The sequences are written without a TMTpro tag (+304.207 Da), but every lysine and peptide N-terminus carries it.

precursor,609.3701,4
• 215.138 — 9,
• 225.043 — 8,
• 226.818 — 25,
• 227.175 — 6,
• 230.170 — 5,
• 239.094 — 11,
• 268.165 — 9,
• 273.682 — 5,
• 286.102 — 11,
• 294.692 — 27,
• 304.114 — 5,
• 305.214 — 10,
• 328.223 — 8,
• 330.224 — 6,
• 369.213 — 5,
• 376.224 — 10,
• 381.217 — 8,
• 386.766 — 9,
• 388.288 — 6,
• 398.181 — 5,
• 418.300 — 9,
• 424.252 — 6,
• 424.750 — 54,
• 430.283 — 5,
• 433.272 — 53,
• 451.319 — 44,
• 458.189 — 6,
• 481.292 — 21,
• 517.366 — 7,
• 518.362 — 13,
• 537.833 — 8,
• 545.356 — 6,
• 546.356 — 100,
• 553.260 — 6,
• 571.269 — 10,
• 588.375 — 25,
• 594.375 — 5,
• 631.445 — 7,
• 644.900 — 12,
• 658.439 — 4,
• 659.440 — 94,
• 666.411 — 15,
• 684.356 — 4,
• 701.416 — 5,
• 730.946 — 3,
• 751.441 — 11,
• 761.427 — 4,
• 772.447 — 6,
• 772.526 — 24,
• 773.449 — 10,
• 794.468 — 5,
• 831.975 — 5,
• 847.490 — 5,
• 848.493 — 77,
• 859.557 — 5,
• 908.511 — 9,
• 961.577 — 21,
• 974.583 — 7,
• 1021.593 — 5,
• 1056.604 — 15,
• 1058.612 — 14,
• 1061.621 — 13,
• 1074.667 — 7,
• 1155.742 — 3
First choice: QLLISDTATLILPYHK
Confidence: about even
Other contenders: QLLISDTATIILPYHK [less likely]
The I/L forms fit the peaks equally well.
What each peak is (first sequence): int. TL (215.138) | int. LL (227.175) | int. SDT-H2O (286.102) | y2++ (294.692) | int. SDT (304.114) | cleaved tag (305.214) | int. TLI (328.223) | y3++ (376.224) | int. PYH (398.181) | y4++ (424.750) | b1 (433.272) | y1 (451.319) | y5++ (481.292) | a2 (518.362) | y6++ (537.833) | b2 (546.356) | y2 (588.375) | y7++ (594.375) | a3 (631.445) | y8++ (644.900) | b3 (659.440) | y10++ (730.946) | y3 (751.441) | b4 (772.526) | y12++ (831.975) | y4 (848.493) | b5 (859.557) | y5 (961.577) | b6 (974.583) | b7-NH3 (1058.612) | y6 (1074.667)

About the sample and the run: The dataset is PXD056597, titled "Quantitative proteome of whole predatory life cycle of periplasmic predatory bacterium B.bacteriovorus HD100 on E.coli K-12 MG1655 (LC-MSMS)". The sample was prepared from Bdellovibrio bacteriovorus HD100. Experimental condition: strain: HD100 and K-12 MG1655; material: cell pellet; genotype: wild type; medium: Ca/HEPES buffer. Protease for the digest: trypsin. Run on Orbitrap Fusion Lumos.